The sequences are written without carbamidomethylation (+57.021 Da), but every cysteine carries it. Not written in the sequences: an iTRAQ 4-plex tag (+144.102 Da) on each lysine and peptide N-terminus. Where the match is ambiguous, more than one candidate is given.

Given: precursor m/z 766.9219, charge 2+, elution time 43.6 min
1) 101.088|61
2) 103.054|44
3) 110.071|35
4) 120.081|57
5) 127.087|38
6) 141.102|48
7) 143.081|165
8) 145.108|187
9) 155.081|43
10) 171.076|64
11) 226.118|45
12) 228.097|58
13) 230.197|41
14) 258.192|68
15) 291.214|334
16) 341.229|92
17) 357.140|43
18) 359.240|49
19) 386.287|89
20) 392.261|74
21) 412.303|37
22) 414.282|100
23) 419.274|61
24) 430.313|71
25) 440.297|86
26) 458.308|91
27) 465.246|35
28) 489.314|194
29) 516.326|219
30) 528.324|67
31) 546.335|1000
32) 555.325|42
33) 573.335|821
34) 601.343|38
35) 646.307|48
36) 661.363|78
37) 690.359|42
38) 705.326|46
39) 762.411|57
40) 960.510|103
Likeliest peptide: ITVDPTTDGPTK, probability 0.99
Calculated mass: 1531.8337 Da
Error: -2.9 ppm
Bonds covered: 10 of 11
Source protein: Collagen alpha-1(XII) chain (COL12A1, Q99715)
Residues: 57-68
Residues whose order the peaks leave open: P5-T6
Fragment annotation:
- 127.087: GP-CO internal
- 145.108: whole tag
- 155.081: GP internal
- 230.197: a1
- 258.192: b1
- 291.214: y1
- 341.229: b2-H2O
- 359.240: b2
- 392.261: y2
- 430.313: a3
- 440.297: b3-H2O
- 458.308: b3
- 489.314: y3
- 528.324: y4-H2O
- 546.335: y4
- 555.325: b4-H2O
- 573.335: b4
- 661.363: y5
- 762.411: y6
- 960.510: y8

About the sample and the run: Organism(s): Homo sapiens. Sample conditions: material: brain vessel tissue; groups in itraq mix: control and three intracranial aneurysm subgroups (pooled). Digestion: trypsin. The peptide ions were fragmented by HCD; the mass spectrometer was LTQ Orbitrap.